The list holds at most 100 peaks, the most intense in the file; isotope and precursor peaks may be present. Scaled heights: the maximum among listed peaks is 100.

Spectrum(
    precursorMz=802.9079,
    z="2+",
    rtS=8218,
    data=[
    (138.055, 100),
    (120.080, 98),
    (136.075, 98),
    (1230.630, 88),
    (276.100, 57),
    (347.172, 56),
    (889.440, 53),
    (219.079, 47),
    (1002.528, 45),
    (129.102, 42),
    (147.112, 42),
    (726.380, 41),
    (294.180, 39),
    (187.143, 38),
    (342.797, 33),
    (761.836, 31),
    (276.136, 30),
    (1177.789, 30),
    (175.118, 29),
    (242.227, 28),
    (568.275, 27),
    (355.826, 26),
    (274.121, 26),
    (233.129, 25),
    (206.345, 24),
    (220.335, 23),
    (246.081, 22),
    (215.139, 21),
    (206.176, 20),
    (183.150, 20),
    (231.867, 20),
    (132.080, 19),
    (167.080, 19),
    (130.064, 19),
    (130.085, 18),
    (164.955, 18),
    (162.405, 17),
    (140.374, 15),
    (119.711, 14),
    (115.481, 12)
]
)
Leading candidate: AM(+15.99)GVLDIYGFEVFK, very high
Modifications: oxidation on M2
Calculated monoisotopic mass: 1603.7956 Da
Precursor error: +3.5 ppm
Share of listed intensity explained: 47%
Protein: MYO1 (MEDL_47296, A0A8S3TTT4)
Species: Mytilus edulis
Measured neutral mass: 1603.801 Da
Residues the ladder does not order: A1-M2, L5-D6, G9-V12
Peak labels: 120.08 is imm. F | 129.10 is y1-H2O | 130.09 is y1-NH3 | 136.08 is imm. Y | 147.11 is y1 | 219.08 is b2 | 276.10 is b3 | 294.18 is y2 | 726.38 is y6 | 889.44 is y7 | 1002.53 is y8 | 1230.63 is y10

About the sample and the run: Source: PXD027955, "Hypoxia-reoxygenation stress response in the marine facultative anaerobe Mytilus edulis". This one is from Mytilus edulis. Conditions of this sample: material: digestive gland mitochondria; extract: phosphoprotein enrichment; treatment: normoxic control. Proteins were proteolysed with trypsin. For these measurements the instrument was Q Exactive.